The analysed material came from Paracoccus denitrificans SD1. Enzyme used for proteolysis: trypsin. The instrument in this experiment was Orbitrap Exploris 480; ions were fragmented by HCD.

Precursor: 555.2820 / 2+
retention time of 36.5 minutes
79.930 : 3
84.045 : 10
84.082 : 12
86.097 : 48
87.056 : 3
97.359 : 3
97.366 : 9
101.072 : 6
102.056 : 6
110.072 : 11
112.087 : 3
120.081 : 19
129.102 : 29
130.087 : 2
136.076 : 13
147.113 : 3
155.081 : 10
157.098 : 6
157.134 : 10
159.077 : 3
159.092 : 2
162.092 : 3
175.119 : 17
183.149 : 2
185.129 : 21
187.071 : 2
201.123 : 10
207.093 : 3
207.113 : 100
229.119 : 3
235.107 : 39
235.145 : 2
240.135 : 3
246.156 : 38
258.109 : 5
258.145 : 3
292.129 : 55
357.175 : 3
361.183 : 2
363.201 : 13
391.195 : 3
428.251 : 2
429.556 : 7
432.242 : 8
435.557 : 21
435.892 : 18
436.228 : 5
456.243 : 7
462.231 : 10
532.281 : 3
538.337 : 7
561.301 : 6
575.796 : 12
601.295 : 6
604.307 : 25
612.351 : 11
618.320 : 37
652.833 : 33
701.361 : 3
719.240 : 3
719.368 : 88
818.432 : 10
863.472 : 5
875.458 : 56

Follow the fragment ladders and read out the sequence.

The uncharged mass of the precursor at m/z 555.2820 (2+) is 1108.549 Da.

Reading the y ions from the C-terminus, with water plus a proton (19.018) as the start:
y1 175.119: +156.101 = R
y2 246.156: +71.037 = A
y3 361.183: +115.027 = D
y4 462.231: +101.048 = T
y5 561.301: +99.070 = V
y6 618.320: +57.019 = G
y7 719.368: +101.048 = T
y8 818.432: +99.064 = V
y9 875.458: +57.026 = G
Final y -> MH+: 234.10 = a gap, perhaps A + Y, or F + S, or H + P

b ions, from the N-terminus, starting at a proton (1.007):
b2 235.107: +234.100 = a gap, perhaps A + Y, or F + S, or H + P
b3 292.129: +57.022 = G
b4 391.195: +99.066 = V

Result: [234.100 Da]GVTGVTDAR, incomplete where a mass is shown.

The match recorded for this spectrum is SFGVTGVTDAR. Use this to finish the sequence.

The gap of 234.100 is SF, calculated 234.100.
Its calculated mass is 1108.551 Da, and the precursor gives 1108.549.

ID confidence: 99%
Fragment assignments: 112.087: immonium R-NH3; 120.081: immonium F; 129.102: internal-GV-CO; 157.098: internal-GV; 159.077: internal-TG; 175.119: y1; 187.071: internal-DA; 201.123: internal-VT; 207.113: a2; 235.107: b2; 240.135: internal-GVT-H2O; 246.156: y2; 258.145: internal-GVT; 292.129: b3; 361.183: y3; 363.201: a4; 391.195: b4; 462.231: y4; 561.301: y5; 601.295: y6-NH3; 618.320: y6; 701.361: y7-H2O; 719.368: y7; 818.432: y8; 875.458: y9